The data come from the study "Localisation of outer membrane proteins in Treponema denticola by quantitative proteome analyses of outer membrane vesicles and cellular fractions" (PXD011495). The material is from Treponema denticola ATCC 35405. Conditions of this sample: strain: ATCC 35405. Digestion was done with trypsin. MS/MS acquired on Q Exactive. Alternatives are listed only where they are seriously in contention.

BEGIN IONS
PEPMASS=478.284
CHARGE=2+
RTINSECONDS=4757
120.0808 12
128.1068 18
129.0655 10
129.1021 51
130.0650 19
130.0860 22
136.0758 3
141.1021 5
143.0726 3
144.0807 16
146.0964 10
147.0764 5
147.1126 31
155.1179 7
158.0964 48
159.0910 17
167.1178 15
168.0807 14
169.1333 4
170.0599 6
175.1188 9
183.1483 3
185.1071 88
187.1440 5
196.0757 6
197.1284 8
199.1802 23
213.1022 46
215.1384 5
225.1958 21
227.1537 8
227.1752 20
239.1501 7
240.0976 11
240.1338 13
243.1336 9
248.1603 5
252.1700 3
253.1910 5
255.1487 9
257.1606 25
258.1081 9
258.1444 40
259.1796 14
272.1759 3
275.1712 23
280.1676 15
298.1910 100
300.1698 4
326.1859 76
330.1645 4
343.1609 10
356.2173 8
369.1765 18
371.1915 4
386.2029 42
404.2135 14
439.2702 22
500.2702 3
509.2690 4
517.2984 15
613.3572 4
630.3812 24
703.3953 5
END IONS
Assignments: 147.1126 [y(1) +K]; 275.1712 [y(2) +Q]; 404.2135 [y(3) +E]; 517.2984 [y(4) +I]; 630.3812 [y(5) +L]; 326.1859 [b(2) +(+26.02)-LW]; 439.2702 [b(3) +L]; 129.1021 [y(1)-H2O]; 130.0860 [y(1)-NH3]; 257.1606 [y(2)-H2O]; 258.1444 [y(2)-NH3]; 386.2029 [y(3)-H2O]; 500.2702 [y(4)-NH3]; 613.3572 [y(5)-NH3]; 298.1910 [a(2)]; 356.2173 [int. LIE]; 371.1915 [int. IEQ]; 159.0910 [imm. W]
Proposed sequence: (+26.02)-LWLIEQK
Estimated probability: 90%
Also possible: none in contention
PTMs: an acetaldehyde adduct on the N-terminus; Share of listed intensity explained: 47%; Bond coverage: 5 of 6; Protein match: Pyruvate, phosphate dikinase (TDE_0844, Q73PF5); Taxon: Treponema denticola